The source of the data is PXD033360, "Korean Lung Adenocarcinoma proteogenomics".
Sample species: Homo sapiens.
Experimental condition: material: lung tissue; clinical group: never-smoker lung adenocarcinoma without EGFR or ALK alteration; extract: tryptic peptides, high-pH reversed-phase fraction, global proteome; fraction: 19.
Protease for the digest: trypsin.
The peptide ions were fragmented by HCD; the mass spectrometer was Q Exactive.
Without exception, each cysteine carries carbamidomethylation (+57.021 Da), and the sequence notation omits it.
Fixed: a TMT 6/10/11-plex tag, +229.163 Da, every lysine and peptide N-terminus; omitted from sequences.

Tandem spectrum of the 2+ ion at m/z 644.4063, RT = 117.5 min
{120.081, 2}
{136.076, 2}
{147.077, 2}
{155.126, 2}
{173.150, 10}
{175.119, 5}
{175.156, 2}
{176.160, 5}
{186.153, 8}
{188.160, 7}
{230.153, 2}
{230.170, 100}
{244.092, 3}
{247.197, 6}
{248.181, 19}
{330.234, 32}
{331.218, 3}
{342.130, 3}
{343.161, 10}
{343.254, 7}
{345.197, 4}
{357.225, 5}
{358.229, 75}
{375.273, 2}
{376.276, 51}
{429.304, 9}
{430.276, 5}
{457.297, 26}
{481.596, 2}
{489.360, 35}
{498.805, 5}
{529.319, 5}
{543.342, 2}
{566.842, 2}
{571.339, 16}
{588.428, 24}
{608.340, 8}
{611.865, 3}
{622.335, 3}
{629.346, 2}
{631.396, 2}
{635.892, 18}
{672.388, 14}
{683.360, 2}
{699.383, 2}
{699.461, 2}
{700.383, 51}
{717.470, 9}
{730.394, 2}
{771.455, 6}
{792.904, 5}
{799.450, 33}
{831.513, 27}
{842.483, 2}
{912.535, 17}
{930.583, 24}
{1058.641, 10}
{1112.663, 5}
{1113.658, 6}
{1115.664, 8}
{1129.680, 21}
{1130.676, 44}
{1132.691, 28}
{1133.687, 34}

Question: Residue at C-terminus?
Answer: It is lysine (K).

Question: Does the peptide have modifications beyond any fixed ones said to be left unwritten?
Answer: Nope.

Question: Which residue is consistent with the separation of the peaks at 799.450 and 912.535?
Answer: Peak-to-peak difference 113.085; matches leucine or isoleucine (L/I), residue mass 113.084.

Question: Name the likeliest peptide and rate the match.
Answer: {"QVNEVLK": "99%"}

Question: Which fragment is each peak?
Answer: y1+ 376.276, y2+ 489.360, y3+ 588.428, y4+ 717.470, y5+ 831.513, y6+ 930.583, b1+ 358.229, b2+ 457.297, b3+ 571.339, b4+ 700.383, b5+ 799.450, b6+ 912.535, y4-H2O+ 699.461, b4-NH3+ 683.360, a1+ 330.234, a2+ 429.304, a3+ 543.342, a4+ 672.388, a5+ 771.455, p-NH3++ 635.892, internal NE 244.092, internal VNE 343.161, intact tag 230.170

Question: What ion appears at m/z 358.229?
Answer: The m/z 358.229 peak is b1+, meaning the first residue (Q), charge 1+.

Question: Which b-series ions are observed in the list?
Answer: b1, b2, b3, b4, b5 and b6.

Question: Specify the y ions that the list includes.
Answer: y1, y2, y3, y4, y5 and y6.

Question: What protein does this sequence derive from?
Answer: Hemicentin-1 (HMCN1, Q96RW7), residues 204 to 210.